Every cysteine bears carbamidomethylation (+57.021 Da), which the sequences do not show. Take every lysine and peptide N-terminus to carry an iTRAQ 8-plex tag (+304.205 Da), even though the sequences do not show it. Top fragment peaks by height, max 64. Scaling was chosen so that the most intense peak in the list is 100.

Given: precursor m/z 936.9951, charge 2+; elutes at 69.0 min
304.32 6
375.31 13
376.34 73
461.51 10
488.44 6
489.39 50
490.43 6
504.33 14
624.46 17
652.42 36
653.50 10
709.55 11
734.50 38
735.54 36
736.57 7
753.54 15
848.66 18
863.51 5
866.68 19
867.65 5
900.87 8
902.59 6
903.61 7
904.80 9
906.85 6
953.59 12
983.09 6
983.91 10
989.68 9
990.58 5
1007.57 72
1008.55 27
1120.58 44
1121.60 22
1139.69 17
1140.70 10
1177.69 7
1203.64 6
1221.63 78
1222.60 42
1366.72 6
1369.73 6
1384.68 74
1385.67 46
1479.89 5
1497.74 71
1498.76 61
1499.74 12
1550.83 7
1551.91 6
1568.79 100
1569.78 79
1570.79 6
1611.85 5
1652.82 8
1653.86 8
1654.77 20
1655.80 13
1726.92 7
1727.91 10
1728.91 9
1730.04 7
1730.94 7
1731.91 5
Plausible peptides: {"ALYTLSGETEELSR": "firm"}
Molecular formula: C74[13C]7H133N20[15N]O29 | Monoisotopic mass: 1871.9783 Da | Precursor error: -1.4 ppm | Matched intensity: 64% | Bond coverage: 11 of 13 | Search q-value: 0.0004 | Protein match: Calmodulin regulated spectrin-associated protein family, member 3 (Camsap3, A0A8I6AHT4) | Residues: 1203-1216 | Order not shown by the fragments: T9-E10, S13-R14
Interpreted peaks: 375.31 y3; 376.34 b1; 461.51 a2; 489.39 b2; 490.43 b2 iso1; 504.33 y4; 624.46 a3; 652.42 b3; 653.50 b3 iso1; 734.50 y6; 753.54 b4; 848.66 b5-H2O; 863.51 y7; 866.68 b5; 867.65 b5 iso1; 902.59 y8-H2O; 953.59 b6; 1007.57 y9; 1008.55 y9 iso1; 1120.58 y10; 1121.60 y10 iso1; 1139.69 b8; 1140.70 b8 iso1; 1203.64 y11-H2O; 1221.63 y11; 1222.60 y11 iso1; 1366.72 y12-H2O; 1369.73 b10; 1384.68 y12; 1385.67 y12 iso1; 1479.89 y13-H2O; 1497.74 y13; 1611.85 b12

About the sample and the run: Origin (species): Rattus rattus. Recorded for this sample: material: INS-1E insulinoma cells; strain: INS-1E. Digestion enzyme: trypsin. Instrument = LTQ Orbitrap Velos; fragmentation = CID. Fragment m/z values are accurate only to about 0.5.